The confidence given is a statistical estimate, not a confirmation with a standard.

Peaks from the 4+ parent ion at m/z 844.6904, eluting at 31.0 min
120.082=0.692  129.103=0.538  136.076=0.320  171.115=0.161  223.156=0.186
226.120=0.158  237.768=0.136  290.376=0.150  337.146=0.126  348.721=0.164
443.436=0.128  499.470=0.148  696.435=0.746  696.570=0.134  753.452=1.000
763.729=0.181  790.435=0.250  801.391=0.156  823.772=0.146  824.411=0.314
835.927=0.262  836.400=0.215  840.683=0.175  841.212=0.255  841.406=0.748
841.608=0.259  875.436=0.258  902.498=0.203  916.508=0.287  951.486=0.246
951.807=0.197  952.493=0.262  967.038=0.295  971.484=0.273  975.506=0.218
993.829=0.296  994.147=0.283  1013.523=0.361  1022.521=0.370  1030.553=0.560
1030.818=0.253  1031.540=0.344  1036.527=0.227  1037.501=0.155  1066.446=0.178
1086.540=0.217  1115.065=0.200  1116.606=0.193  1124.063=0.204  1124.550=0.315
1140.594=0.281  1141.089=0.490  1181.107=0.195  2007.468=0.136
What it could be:
  DGSDKPLQPQTMKTVTVDTFGVNYGPPEIIK (0.90)
Molecular formula: C150H239N37O49S | Protein match: Peptidyl-prolyl cis-trans isomerase (DEACI_0512, A0A8S0X3Q0) | Protein positions: 193-223 | Protein's organism: Acididesulfobacillus acetoxydans
Marked peaks: 696.435 = y6, 348.721 = y6^2, 753.452 = y7, 916.508 = y8, 1030.553 = y9, 975.506 = y18^2, 841.406 = b8, 971.484 = b18^2, 1124.063 = b21^2, 129.103 = y1-H2O, 1013.523 = y9-NH3, 1086.540 = b20-H2O^2, 1115.065 = b21-H2O^2, 120.082 = imm(F), 136.076 = imm(Y)

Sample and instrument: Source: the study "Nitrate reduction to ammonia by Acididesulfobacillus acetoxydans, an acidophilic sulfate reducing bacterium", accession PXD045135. The sample derives from Acididesulfobacillus acetoxydans. Sample details: strain: DSM 29876; material: cells; medium: anoxic basal medium with glycerol and yeast extract; time: mid-exponential phase; treatment: sulfate as electron acceptor (20 mM sulfate). The proteins were cleaved with trypsin. The mass spectrometer used was Orbitrap Exploris 480, with HCD as the fragmentation method.